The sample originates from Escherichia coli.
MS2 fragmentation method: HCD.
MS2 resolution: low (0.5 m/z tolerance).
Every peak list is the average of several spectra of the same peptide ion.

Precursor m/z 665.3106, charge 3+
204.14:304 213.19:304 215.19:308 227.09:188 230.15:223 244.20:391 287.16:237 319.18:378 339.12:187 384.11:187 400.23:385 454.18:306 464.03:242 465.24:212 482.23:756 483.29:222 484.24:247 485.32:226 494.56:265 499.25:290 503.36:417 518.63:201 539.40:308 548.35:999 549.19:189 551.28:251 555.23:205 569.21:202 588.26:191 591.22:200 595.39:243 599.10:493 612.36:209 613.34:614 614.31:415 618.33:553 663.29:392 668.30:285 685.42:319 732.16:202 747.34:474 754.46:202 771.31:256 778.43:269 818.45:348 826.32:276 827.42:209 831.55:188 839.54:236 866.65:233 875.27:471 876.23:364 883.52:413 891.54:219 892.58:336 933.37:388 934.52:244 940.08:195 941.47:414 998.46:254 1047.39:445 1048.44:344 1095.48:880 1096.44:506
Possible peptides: {"GEN[Deamidated]GNLVITPDGNVMYN[Deamidated]GK": "probable, 95%", "GENGN[Deamidated]LVITPDGNVMYN[Deamidated]GK": "unlikely, 5%"}
The doubt is over which residue is modified.
Mods: deamidation on N3 and deamidation on N17 | Explained intensity: 36% | Bonds covered: 11 of 18 | Residues the ladder does not order: G1-G4, N5-V7, N13-V14, G18-K19
Fragment ions (best match): 204.14 -> y2, 319.18 -> y3, 482.23 -> y4, 483.29 -> y4 13C, 548.35 -> y10++, 569.21 -> b6-NH3, 595.39 -> y5-H2O, 599.10 -> y11++, 613.34 -> y5, 668.30 -> b7-NH3, 685.42 -> b7, 818.45 -> y15++, 826.32 -> y7, 883.52 -> y8, 998.46 -> y9, 1095.48 -> y10, 1096.44 -> y10 13C